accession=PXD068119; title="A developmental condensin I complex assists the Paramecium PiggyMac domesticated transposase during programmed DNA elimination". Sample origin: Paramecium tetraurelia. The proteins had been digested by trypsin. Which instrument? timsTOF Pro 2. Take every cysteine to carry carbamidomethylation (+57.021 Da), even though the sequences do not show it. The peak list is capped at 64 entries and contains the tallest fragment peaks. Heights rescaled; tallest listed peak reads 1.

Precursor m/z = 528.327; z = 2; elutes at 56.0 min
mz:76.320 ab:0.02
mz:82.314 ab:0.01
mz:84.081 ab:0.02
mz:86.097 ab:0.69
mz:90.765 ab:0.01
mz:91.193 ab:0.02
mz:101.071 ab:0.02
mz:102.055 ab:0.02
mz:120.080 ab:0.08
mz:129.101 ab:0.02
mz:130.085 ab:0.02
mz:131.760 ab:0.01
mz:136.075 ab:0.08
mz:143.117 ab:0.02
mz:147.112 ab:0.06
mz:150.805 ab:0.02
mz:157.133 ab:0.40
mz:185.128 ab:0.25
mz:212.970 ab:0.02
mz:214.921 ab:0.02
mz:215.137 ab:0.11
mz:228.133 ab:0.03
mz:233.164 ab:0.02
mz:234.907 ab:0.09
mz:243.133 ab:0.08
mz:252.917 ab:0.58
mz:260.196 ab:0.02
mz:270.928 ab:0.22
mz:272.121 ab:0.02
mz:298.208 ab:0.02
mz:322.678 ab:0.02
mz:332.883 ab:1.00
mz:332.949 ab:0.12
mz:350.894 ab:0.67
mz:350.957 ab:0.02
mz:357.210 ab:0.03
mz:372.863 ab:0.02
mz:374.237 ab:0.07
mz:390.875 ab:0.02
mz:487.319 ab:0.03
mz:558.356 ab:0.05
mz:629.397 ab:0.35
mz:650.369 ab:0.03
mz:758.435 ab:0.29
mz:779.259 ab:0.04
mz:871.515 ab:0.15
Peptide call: AIIEAALNIK
How sure: confident, 99%
PTMs: none | Monoisotopic mass: 1054.6386 Da | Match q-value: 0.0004
Peak identities: 84.08 = Imm-K-17 | 86.10 = Imm-L/I | 102.06 = Imm-E | 129.10 = y1-18 | 130.09 = y1-17 | 147.11 = y1 | 157.13 = a2 | 185.13 = b2 | 215.14 = IE-28 internal | 228.13 = LN internal | 243.13 = IE internal | 260.20 = y2 | 272.12 = EAA internal | 298.21 = b3 | 357.21 = y3-17 | 374.24 = y3 | 487.32 = y4 | 558.36 = y5 | 629.40 = y6 | 758.44 = y7 | 871.52 = y8